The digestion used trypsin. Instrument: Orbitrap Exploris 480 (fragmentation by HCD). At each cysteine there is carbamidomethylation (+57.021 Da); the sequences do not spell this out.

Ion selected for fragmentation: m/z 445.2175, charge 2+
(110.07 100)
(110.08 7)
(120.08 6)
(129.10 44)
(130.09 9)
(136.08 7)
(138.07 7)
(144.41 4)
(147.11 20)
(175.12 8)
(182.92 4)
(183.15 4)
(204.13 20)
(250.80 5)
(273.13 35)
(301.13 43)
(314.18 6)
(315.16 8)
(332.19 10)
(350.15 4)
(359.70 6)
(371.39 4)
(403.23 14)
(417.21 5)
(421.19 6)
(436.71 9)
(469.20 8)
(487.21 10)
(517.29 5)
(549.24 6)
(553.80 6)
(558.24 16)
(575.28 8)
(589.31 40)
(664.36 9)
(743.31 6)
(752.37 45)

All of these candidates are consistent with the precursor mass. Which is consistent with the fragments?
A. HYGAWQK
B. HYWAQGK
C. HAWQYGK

Candidate B. How many b and y ions match? 4 for A, 9 for B and 3 for C.

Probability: 99%
Fragment ions: 110.07 -> imm(H), 129.10 -> y1-H2O+, 130.09 -> y1-NH3+, 136.08 -> imm(Y), 147.11 -> y1+, 204.13 -> y2+, 273.13 -> a2+, 301.13 -> b2+, 314.18 -> y3-H2O+, 315.16 -> y3-NH3+, 332.19 -> y3+, 350.15 -> int(YW), 403.23 -> y4+, 421.19 -> int(YWA), 436.71 -> p-NH3++, 469.20 -> b3-H2O+, 487.21 -> b3+, 549.24 -> int(YWAQ), 558.24 -> b4+, 589.31 -> y5+, 752.37 -> y6+